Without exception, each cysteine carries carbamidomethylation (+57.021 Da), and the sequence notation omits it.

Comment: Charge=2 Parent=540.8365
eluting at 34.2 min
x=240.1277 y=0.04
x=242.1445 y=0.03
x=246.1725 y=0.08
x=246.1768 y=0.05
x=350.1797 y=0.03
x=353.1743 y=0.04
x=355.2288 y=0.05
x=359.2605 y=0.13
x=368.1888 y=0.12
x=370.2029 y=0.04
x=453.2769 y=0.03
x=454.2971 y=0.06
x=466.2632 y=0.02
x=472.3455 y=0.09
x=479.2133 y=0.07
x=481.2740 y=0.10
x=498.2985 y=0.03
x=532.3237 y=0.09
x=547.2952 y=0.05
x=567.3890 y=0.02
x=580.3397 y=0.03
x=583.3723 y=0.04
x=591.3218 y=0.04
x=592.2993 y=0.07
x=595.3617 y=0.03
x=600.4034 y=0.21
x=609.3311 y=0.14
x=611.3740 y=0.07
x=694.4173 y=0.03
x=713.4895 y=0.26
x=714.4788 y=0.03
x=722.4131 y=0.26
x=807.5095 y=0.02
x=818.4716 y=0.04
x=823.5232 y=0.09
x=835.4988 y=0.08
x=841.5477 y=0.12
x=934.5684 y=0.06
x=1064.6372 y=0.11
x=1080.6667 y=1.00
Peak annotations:
* 246.1768 = y2 +VK
* 359.2605 = y3 +I
* 472.3455 = y4 +I
* 600.4034 = y5 +Q
* 713.4895 = y6 +L
* 841.5477 = y7 +Q
* 368.1888 = b3 +(-17.03)-QKQ
* 481.2740 = b4 +L
* 609.3311 = b5 +Q
* 722.4131 = b6 +I
* 835.4988 = b7 +I
* 934.5684 = b8 +V
* 583.3723 = y5-NH3
* 350.1797 = b3-H2O
* 591.3218 = b5-H2O
* 592.2993 = b5-NH3
* 818.4716 = b7-NH3
* 453.2769 = a4
* 694.4173 = a6
* 532.3237 = precursor-NH3^2
* 1080.6667 = precursor
* 355.2288 = internal LQI
* 370.2029 = internal QLQ
* 454.2971 = internal QIIV
* 498.2985 = internal KQLQ
Assignment: (-17.03)-QKQLQIIVK [0.99]
Elemental formula: C50H89N13O13; Mass error: -10.9 ppm; Taxon: Homo sapiens; Measured neutral mass: 1079.658 Da

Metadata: Digestion protease: trypsin.